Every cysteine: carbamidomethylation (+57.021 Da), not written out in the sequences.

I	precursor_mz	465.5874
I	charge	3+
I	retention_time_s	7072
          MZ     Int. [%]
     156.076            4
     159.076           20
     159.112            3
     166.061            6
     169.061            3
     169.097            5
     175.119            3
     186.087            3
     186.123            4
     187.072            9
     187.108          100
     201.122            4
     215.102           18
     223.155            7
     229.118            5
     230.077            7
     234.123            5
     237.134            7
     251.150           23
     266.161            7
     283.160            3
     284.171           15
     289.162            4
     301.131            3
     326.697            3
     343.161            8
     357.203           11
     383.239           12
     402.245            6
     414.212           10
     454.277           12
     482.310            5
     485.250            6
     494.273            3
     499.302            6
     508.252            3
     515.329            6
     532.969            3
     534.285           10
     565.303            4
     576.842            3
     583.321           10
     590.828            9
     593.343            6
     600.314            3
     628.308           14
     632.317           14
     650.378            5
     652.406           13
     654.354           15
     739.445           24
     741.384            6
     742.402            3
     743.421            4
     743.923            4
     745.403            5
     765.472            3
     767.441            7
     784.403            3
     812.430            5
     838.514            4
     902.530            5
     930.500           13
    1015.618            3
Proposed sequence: DVLHYIAEAVHK, probability 99%
PTMs: none | Formula: C64H99N17O18 | Precursor error: +3.6 ppm | Backbone bonds with an ion: 9 of 11 | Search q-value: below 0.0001 | Organism: Aquifex aeolicus | Measured neutral mass: 1393.740 Da
Annotation:
187.108 → a2
215.102 → b2
223.155 → int LH-CO
237.134 → int VH
251.150 → int LH
266.161 → y2-H2O
283.160 → y5-H2O++
284.171 → y2
301.131 → int HY
383.239 → y3
414.212 → int LHY
454.277 → y4
485.250 → int HYIA
534.285 → y9++
565.303 → y5-H2O
583.321 → y5
590.828 → y10++
600.314 → a5
628.308 → b5
654.354 → y6
767.441 → y7
812.430 → b7
930.500 → y8
Probably co-isolated: DAGQSVFHLHLHLIGGR [z=4] - y1 175.119, b2 187.072, y3 289.162, y4 402.245, y5 515.329, y7 765.472, y8 902.530, y9 1015.618

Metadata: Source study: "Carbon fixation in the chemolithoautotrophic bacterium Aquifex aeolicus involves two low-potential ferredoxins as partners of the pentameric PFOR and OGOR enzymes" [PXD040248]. The sample derives from Aquifex aeolicus. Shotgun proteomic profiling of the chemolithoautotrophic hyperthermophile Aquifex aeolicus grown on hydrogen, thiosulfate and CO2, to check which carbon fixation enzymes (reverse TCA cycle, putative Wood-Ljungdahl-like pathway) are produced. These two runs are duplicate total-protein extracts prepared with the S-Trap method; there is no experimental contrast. The sample: strain: VF5; material: cells; medium: SME mineral medium with thiosulfate under H2/CO2; time: late exponential phase; extract: total protein extract (5% SDS), S-Trap digestion. Digestion was done with trypsin. The instrument was Q Exactive, and the fragmentation method was HCD.